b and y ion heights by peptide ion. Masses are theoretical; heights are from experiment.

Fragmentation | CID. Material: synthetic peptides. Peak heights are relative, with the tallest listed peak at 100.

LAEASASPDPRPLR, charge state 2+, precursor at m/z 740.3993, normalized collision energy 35
288.203 Th, 1 = y2
314.171 Th, 1 = b3
385.208 Th, 4 = b4
385.256 Th, 4 = y3
469.264 Th, 1 = y8^2
472.240 Th, 1 = b5
541.357 Th, 3 = y4
543.277 Th, 5 = b6
548.275 Th, 1 = b11^2
548.299 Th, 1 = y10^2
583.817 Th, 4 = y11^2
630.309 Th, 9 = b7
638.410 Th, 100 = y5
648.339 Th, 2 = y12^2
653.344 Th, 1 = b13^2
727.362 Th, 2 = b8
753.437 Th, 1 = y6
842.389 Th, 35 = b9
850.489 Th, 1 = y7
937.521 Th, 1 = y8
939.442 Th, 1 = b10
1008.559 Th, 1 = y9
1095.543 Th, 1 = b11
1095.591 Th, 1 = y10
1166.628 Th, 1 = y11
1192.596 Th, 1 = b12
1295.670 Th, 1 = y12
1305.680 Th, 1 = b13

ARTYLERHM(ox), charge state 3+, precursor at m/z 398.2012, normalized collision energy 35
152.060 Th, 1 = y2^2
165.100 Th, 1 = b3^2
166.053 Th, 17 = y1
228.146 Th, 2 = b2
230.110 Th, 7 = y3^2
294.632 Th, 4 = y4^2
303.112 Th, 3 = y2
303.174 Th, 3 = b5^2
329.193 Th, 2 = b3
351.174 Th, 5 = y5^2
367.695 Th, 6 = b6^2
432.705 Th, 1 = y6^2
445.746 Th, 22 = b7^2
459.213 Th, 7 = y3
483.229 Th, 6 = y7^2
492.257 Th, 19 = b4
514.275 Th, 100 = b8^2
588.256 Th, 10 = y4
605.341 Th, 5 = b5
701.340 Th, 1 = y5
734.383 Th, 6 = b6
864.403 Th, 1 = y6
890.484 Th, 2 = b7

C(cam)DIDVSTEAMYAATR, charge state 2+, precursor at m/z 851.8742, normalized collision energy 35
276.065 Th, 11 = b2
276.167 Th, 11 = y2
347.204 Th, 11 = y3
389.149 Th, 12 = b3
392.195 Th, 1 = y7^2
418.241 Th, 17 = y4
504.176 Th, 17 = b4
507.240 Th, 1 = y9^2
581.304 Th, 24 = y5
600.290 Th, 5 = y11^2
603.244 Th, 39 = b5
657.803 Th, 5 = y12^2
690.276 Th, 14 = b6
712.345 Th, 20 = y6
714.345 Th, 8 = y13^2
771.859 Th, 6 = y14^2
783.382 Th, 29 = y7
791.324 Th, 7 = b7
912.424 Th, 15 = y8
920.367 Th, 9 = b8
991.404 Th, 17 = b9
1013.472 Th, 30 = y9
1100.504 Th, 100 = y10
1122.444 Th, 15 = b10
1199.573 Th, 25 = y11
1285.508 Th, 13 = b11
1314.599 Th, 21 = y12
1356.545 Th, 10 = b12
1427.582 Th, 13 = b13
1427.683 Th, 13 = y13
1528.629 Th, 5 = b14
1542.710 Th, 1 = y14

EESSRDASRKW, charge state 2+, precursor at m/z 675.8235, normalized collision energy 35
205.097 Th, 1 = y1
259.092 Th, 1 = b2
295.132 Th, 1 = b5^2
324.185 Th, 1 = y5^2
333.192 Th, 2 = y2
388.164 Th, 1 = b7^2
459.749 Th, 1 = y7^2
489.293 Th, 1 = y3
503.265 Th, 2 = y8^2
509.731 Th, 13 = b9^2
546.781 Th, 33 = y9^2
573.779 Th, 100 = b10^2
576.325 Th, 2 = y4
589.258 Th, 4 = b5
611.302 Th, 24 = y10^2
647.362 Th, 20 = y5
704.285 Th, 20 = b6
762.389 Th, 6 = y6
775.322 Th, 1 = b7
862.354 Th, 1 = b8
1018.455 Th, 1 = b9
1092.554 Th, 1 = y9
1221.597 Th, 1 = y10

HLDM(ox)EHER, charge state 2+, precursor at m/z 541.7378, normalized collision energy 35
175.119 Th, 16 = y1
251.150 Th, 46 = b2
304.162 Th, 38 = y2
359.153 Th, 10 = y5^2
366.177 Th, 35 = b3
441.220 Th, 19 = y3
454.682 Th, 8 = b7^2
473.208 Th, 19 = y7^2
513.213 Th, 11 = b4
570.263 Th, 6 = y4
642.255 Th, 27 = b5
717.298 Th, 64 = y5
832.325 Th, 100 = y6
908.357 Th, 32 = b7
945.409 Th, 37 = y7

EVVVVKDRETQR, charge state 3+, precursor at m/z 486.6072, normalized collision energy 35
152.092 Th, 1 = y2^2
175.119 Th, 2 = y1
202.616 Th, 1 = y3^2
229.118 Th, 5 = b2
267.138 Th, 1 = y4^2
303.178 Th, 1 = y2
328.187 Th, 2 = b3
345.188 Th, 24 = y5^2
385.226 Th, 1 = b7^2
402.702 Th, 13 = y6^2
404.225 Th, 2 = y3
427.255 Th, 1 = b4
463.277 Th, 1 = b8^2
466.749 Th, 51 = y7^2
516.283 Th, 100 = y8^2
526.324 Th, 1 = b5
527.798 Th, 1 = b9^2
533.268 Th, 2 = y4
565.817 Th, 70 = y9^2
578.322 Th, 1 = b10^2
615.352 Th, 51 = y10^2
642.351 Th, 2 = b11^2
654.419 Th, 1 = b6
664.886 Th, 1 = y11^2
689.369 Th, 1 = y5
769.445 Th, 1 = b7
804.396 Th, 1 = y6
932.491 Th, 1 = y7

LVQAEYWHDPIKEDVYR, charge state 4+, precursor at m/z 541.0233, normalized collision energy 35
169.595 Th, 1 = y2^2
175.119 Th, 2 = y1
213.160 Th, 96 = b2
219.129 Th, 1 = y3^2
270.477 Th, 1 = y6^3
338.182 Th, 5 = y2
340.522 Th, 1 = y8^3
341.164 Th, 35 = y5^2
341.218 Th, 35 = b3
378.865 Th, 1 = y9^3
405.211 Th, 4 = y6^2
412.255 Th, 8 = b4
424.551 Th, 7 = y10^3
437.251 Th, 8 = y3
461.753 Th, 1 = y7^2
494.258 Th, 1 = b12^3
510.280 Th, 42 = y8^2
540.932 Th, 1 = y12^3
541.298 Th, 1 = b5
552.278 Th, 5 = y4
571.767 Th, 14 = b9^2
575.614 Th, 2 = b14^3
583.946 Th, 29 = y13^3
607.625 Th, 5 = y14^3
620.293 Th, 2 = b10^2
636.323 Th, 12 = y10^2
676.835 Th, 6 = b11^2
681.320 Th, 10 = y5
683.334 Th, 100 = y16^3
704.361 Th, 4 = b6
729.362 Th, 12 = y11^2
805.404 Th, 1 = b13^2
809.415 Th, 5 = y6
810.894 Th, 11 = y12^2
862.918 Th, 1 = b14^2
875.415 Th, 18 = y13^2
890.441 Th, 1 = b7
910.934 Th, 5 = y14^2
912.452 Th, 8 = b15^2
922.499 Th, 1 = y7
1019.552 Th, 2 = y8
1027.500 Th, 1 = b8
1134.579 Th, 1 = y9
1142.526 Th, 1 = b9
1239.579 Th, 1 = b10
1352.663 Th, 1 = b11

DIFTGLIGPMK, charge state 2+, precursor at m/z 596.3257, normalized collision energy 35
229.118 Th, 21 = b2
273.159 Th, 1 = y5^2
278.153 Th, 1 = y2
358.212 Th, 4 = y7^2
375.206 Th, 36 = y3
376.187 Th, 20 = b3
432.228 Th, 100 = y4
477.234 Th, 23 = b4
482.270 Th, 67 = y9^2
534.256 Th, 5 = b5
538.812 Th, 56 = y10^2
545.312 Th, 29 = y5
647.340 Th, 24 = b6
658.396 Th, 10 = y6
715.417 Th, 43 = y7
760.424 Th, 67 = b7
816.465 Th, 44 = y8
817.445 Th, 50 = b8
914.498 Th, 1 = b9
963.533 Th, 85 = y9
1045.539 Th, 10 = b10
1076.617 Th, 1 = y10

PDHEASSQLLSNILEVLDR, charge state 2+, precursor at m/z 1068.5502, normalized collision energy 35
350.146 Th, 5 = b3
403.230 Th, 29 = y3
479.188 Th, 16 = b4
483.220 Th, 1 = b9^2
502.298 Th, 39 = y4
529.796 Th, 1 = y9^2
550.226 Th, 22 = b5
583.278 Th, 1 = b11^2
586.338 Th, 1 = y10^2
631.341 Th, 38 = y5
637.258 Th, 19 = b6
640.299 Th, 3 = b12^2
724.290 Th, 15 = b7
744.425 Th, 46 = y6
750.425 Th, 1 = y13^2
753.383 Th, 6 = b14^2
793.941 Th, 1 = y14^2
829.460 Th, 1 = y15^2
852.348 Th, 38 = b8
857.509 Th, 23 = y7
867.439 Th, 6 = b16^2
893.981 Th, 1 = y16^2
923.981 Th, 1 = b17^2
965.432 Th, 73 = b9
971.552 Th, 44 = y8
981.494 Th, 2 = b18^2
1058.584 Th, 92 = y9
1078.516 Th, 41 = b10
1165.548 Th, 25 = b11
1171.668 Th, 100 = y10
1279.591 Th, 12 = b12
1284.752 Th, 62 = y11
1392.675 Th, 30 = b13
1412.811 Th, 27 = y12
1499.843 Th, 39 = y13
1505.759 Th, 27 = b14
1586.875 Th, 45 = y14
1634.802 Th, 27 = b15
1657.912 Th, 38 = y15
1733.870 Th, 29 = b16
1786.954 Th, 10 = y16
1846.954 Th, 8 = b17
1924.013 Th, 2 = y17
1961.981 Th, 14 = b18

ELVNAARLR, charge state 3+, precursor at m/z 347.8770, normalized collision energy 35
144.605 Th, 1 = y2^2
175.119 Th, 2 = y1
243.134 Th, 1 = b2
258.174 Th, 16 = y4^2
288.203 Th, 2 = y2
342.202 Th, 5 = b3
350.714 Th, 100 = y6^2
377.714 Th, 1 = b7^2
400.248 Th, 69 = y7^2
434.256 Th, 1 = b8^2
444.304 Th, 1 = y3
456.791 Th, 1 = y8^2
515.341 Th, 1 = y4
527.282 Th, 1 = b5
586.378 Th, 1 = y5
598.320 Th, 1 = b6
700.421 Th, 1 = y6

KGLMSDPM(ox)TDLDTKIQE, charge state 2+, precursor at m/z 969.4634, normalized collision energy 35
276.119 Th, 2 = y2
299.208 Th, 2 = b3
389.203 Th, 6 = y3
430.248 Th, 5 = b4
481.245 Th, 2 = y8^2
489.225 Th, 3 = b9^2
517.280 Th, 7 = b5
517.298 Th, 7 = y4
603.281 Th, 2 = b11^2
605.287 Th, 1 = y10^2
618.346 Th, 32 = y5
632.307 Th, 100 = b6
653.813 Th, 2 = y11^2
711.318 Th, 7 = b13^2
711.327 Th, 7 = y12^2
729.360 Th, 5 = b7
733.373 Th, 11 = y6
754.843 Th, 4 = y13^2
775.365 Th, 6 = b14^2
820.363 Th, 3 = y14^2
831.907 Th, 50 = b15^2
846.457 Th, 37 = y7
876.395 Th, 7 = b8
876.905 Th, 7 = y15^2
895.937 Th, 84 = b16^2
905.416 Th, 41 = y16^2
961.484 Th, 1 = y8
977.443 Th, 2 = b9
1062.531 Th, 3 = y9
1092.470 Th, 25 = b10
1205.554 Th, 13 = b11
1209.567 Th, 2 = y10
1306.620 Th, 89 = y11
1320.581 Th, 51 = b12
1421.629 Th, 19 = b13
1421.646 Th, 19 = y12
1508.678 Th, 4 = y13
1549.724 Th, 11 = b14
1639.719 Th, 2 = y14
1662.808 Th, 11 = b15
1809.824 Th, 1 = y16

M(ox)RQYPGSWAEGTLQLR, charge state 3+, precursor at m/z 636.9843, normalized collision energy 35
265.176 Th, 1 = y4^2
288.203 Th, 13 = y2
298.136 Th, 1 = b4^2
304.144 Th, 1 = b2
344.211 Th, 2 = y6^2
375.174 Th, 2 = b6^2
408.732 Th, 6 = y7^2
416.262 Th, 28 = y3
418.690 Th, 6 = b7^2
432.202 Th, 3 = b3
444.251 Th, 7 = y8^2
511.729 Th, 27 = b8^2
529.346 Th, 26 = y4
537.291 Th, 8 = y9^2
547.248 Th, 100 = b9^2
580.807 Th, 7 = y10^2
595.266 Th, 18 = b4
609.317 Th, 16 = y11^2
611.769 Th, 70 = b10^2
630.393 Th, 22 = y5
640.280 Th, 2 = b11^2
657.844 Th, 13 = y12^2
687.415 Th, 52 = y6
690.804 Th, 29 = b12^2
739.375 Th, 10 = y13^2
747.346 Th, 31 = b13^2
749.340 Th, 3 = b6
803.405 Th, 7 = y14^2
811.375 Th, 46 = b14^2
816.457 Th, 41 = y7
836.372 Th, 11 = b7
867.917 Th, 23 = b15^2
881.455 Th, 3 = y15^2
887.495 Th, 15 = y8
1022.451 Th, 7 = b8
1073.574 Th, 2 = y9
1093.488 Th, 5 = b9
1160.606 Th, 1 = y10
1217.627 Th, 1 = y11
1222.531 Th, 1 = b10
1279.552 Th, 1 = b11
1314.680 Th, 1 = y12
1380.600 Th, 1 = b12